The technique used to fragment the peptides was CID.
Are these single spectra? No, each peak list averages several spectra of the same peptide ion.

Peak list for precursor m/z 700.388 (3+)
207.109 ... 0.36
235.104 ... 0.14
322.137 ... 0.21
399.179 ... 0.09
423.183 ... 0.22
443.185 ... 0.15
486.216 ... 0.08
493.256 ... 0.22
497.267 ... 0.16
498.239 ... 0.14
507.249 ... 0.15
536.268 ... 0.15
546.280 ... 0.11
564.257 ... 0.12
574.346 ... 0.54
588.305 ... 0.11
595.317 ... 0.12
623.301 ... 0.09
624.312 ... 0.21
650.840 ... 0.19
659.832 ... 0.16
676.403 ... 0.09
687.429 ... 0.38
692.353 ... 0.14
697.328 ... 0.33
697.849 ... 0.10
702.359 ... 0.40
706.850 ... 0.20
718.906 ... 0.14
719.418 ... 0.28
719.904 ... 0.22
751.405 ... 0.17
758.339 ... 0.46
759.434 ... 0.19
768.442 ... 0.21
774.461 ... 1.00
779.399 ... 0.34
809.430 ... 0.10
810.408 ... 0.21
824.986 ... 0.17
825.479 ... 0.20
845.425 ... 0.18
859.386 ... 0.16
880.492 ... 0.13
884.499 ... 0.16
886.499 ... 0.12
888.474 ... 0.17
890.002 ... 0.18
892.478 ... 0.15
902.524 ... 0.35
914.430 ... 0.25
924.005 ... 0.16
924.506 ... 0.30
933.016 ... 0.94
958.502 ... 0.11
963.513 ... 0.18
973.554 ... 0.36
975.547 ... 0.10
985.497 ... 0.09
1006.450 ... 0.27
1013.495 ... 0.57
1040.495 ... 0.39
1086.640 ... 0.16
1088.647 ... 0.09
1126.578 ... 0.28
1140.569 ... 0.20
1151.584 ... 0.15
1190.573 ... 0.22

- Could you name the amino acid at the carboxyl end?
  Residue: lysine (K).

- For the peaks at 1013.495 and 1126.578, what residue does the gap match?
  The observed gap, 113.083, agrees with the residue mass of leucine or isoleucine (L/I), 113.084.

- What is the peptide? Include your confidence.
  SFSELVGHGVIAQSLSGAVLK (confident, 99%)

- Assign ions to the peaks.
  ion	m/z
y6	574.346
y7	687.429
y8	774.461
y9	902.524
y10	973.554
y11	1086.640
y15++	718.906
y16++	768.442
y17++	824.986
y19++	933.016
b2	235.104
b3	322.137
b5	564.257
b9	914.430
b10	1013.495
b10++	507.249
b11	1126.578
b14++	706.850
y9-H2O	884.499
y16-H2O++	759.434
y18-H2O++	880.492
y19-H2O++	924.005
y19-NH3++	924.506
b10-H2O++	498.239
b14-H2O++	697.849
a2	207.109
a5	536.268
a10	985.497
y17++ isotope	825.479

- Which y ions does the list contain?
  y6, y7, y8, y9, y10, y11, y15, y16, y17 and y19.

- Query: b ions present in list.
  b2, b3, b5, b9, b10, b11 and b14.

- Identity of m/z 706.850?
  For m/z 706.850, the assignment is b14++: the first 14 residues (SFSELVGHGVIAQS), charge 2+.